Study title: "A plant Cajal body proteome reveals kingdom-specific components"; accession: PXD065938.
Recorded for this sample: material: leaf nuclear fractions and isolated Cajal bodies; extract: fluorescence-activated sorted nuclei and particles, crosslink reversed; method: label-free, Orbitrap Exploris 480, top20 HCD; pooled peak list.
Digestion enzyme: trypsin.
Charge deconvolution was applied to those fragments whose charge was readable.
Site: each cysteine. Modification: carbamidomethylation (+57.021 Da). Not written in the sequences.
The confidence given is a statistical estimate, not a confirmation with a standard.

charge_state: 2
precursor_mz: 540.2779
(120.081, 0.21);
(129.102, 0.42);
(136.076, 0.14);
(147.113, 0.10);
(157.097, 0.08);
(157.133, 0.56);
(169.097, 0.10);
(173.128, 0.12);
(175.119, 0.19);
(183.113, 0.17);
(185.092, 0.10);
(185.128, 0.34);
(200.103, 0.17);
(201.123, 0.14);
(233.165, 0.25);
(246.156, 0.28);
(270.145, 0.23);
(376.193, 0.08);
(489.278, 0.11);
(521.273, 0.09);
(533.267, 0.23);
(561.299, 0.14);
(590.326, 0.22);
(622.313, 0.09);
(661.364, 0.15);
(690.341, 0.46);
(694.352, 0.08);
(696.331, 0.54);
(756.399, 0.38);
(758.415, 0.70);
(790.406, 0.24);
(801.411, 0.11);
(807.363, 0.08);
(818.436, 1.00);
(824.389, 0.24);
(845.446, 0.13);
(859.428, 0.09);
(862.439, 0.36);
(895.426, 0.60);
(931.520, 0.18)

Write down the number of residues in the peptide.
The peptide has 10 residues.

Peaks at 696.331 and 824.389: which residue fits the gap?
The difference is 128.058, which corresponds to glutamine (Q), residue mass 128.059.

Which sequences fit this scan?
#1 AIAQYTADAR, 0.99

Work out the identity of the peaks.
895.426 y8+, 157.133 a2+, 696.331 y6+, 185.128 b2+, 246.156 y2+, 824.389 y7+, 533.267 y5+, 175.119 y1+, 136.076 Y immonium, 807.363 y7-NH3+

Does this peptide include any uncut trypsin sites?
No, none.

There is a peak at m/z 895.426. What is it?
The annotation at m/z 895.426 is y8+, which stands for the last 8 residues (AQYTADAR), charge 1+.

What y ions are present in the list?
y1, y2, y5, y6, y7 and y8.

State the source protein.
Phytochrome B (PHYB, P29130, Nicotiana tabacum), residues 37 to 46 (other genes whose proteins hold it: 4).